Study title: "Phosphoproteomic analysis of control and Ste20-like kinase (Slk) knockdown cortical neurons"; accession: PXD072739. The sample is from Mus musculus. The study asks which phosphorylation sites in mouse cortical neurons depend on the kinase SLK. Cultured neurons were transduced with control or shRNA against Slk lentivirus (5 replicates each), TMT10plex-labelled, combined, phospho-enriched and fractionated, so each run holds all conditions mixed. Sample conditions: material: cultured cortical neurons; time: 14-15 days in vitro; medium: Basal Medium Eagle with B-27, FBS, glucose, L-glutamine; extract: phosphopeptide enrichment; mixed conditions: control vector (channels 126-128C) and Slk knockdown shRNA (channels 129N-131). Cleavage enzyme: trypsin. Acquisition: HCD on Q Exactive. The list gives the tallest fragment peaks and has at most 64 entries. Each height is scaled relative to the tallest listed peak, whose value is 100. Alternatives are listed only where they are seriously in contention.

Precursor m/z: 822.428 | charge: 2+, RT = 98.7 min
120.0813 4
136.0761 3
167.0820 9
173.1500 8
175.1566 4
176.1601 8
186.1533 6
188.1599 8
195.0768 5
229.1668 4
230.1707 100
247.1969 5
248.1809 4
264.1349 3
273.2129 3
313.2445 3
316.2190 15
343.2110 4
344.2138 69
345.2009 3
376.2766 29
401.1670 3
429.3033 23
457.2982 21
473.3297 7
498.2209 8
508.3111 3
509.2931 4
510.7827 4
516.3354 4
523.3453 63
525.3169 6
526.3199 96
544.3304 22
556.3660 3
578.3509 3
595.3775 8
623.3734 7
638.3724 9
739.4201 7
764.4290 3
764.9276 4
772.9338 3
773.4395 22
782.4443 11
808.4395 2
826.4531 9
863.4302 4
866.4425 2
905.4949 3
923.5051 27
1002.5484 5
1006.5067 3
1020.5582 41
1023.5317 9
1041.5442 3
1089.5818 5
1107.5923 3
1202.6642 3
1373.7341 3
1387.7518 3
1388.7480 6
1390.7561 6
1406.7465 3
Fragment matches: 120.0813 imm F; 230.1707 whole tag; 316.2190 a1+; 344.2138 b1+; 376.2766 y1+; 401.1670 internal PSTD; 429.3033 a2+; 457.2982 b2+; 498.2209 internal PPSTD; 510.7827 y7++; 523.3453 y2+; 526.3199 b3-H3PO4+; 623.3734 b4-H3PO4+; 638.3724 y3+; 739.4201 y4+; 773.4395 parent-H3PO4++; 808.4395 y5-H2O+; 826.4531 y5+; 905.4949 y6-H2O+; 923.5051 y6+; 1002.5484 y7-H2O+; 1020.5582 y7+; 1023.5317 b8-H3PO4+; 1089.5818 y8-H3PO4+; 1202.6642 y9-H3PO4+
Putative IDs: {"(tmt)-NLS(ph)PPSTDFK(tmt)": 0.99}
PTMs: a TMT 6/10/11-plex tag on the N-terminus, phosphorylation on S3 and a TMT 6/10/11-plex tag on K10; Chemical formula: C65[13C]8H117N14[15N]2O24P; Theoretical neutral mass: 1642.8373 Da; Bonds covered: 9 of 9; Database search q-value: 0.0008; Source protein: Isoform 2 of RING finger protein 214 (Rnf214, Q8BFU3-2); Residues: 46-55; Measured neutral mass: 1642.841 Da